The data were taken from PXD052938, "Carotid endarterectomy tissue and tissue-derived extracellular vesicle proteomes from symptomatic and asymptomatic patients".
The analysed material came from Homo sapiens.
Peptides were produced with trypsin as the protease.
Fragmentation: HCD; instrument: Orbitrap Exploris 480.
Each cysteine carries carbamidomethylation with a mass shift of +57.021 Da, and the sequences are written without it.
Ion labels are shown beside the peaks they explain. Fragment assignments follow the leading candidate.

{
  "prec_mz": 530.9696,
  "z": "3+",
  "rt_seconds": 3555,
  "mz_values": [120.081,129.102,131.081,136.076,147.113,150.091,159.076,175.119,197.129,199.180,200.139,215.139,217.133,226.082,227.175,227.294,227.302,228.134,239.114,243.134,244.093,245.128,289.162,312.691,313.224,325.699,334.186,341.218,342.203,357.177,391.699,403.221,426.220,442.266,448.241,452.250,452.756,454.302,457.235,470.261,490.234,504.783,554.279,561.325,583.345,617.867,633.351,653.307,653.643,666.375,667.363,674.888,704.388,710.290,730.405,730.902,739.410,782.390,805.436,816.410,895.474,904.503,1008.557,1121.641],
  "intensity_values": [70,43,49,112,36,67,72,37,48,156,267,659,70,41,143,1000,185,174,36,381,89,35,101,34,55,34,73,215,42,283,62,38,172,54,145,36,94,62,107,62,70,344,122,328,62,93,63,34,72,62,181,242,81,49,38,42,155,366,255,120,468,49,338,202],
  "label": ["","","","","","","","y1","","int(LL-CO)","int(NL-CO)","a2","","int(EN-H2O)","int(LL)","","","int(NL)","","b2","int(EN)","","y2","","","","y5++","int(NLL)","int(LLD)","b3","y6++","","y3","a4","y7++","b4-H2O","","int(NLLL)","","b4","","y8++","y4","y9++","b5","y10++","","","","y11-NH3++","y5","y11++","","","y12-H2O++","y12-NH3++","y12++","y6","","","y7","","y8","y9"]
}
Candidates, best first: {"LENLLLLDLQHNR": 0.99}
Mass error: -1.2 ppm
Matched intensity: 68%
Backbone bonds with an ion: 12 of 12
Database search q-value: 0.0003
Organism: Homo sapiens
Neutral mass: 1589.887 Da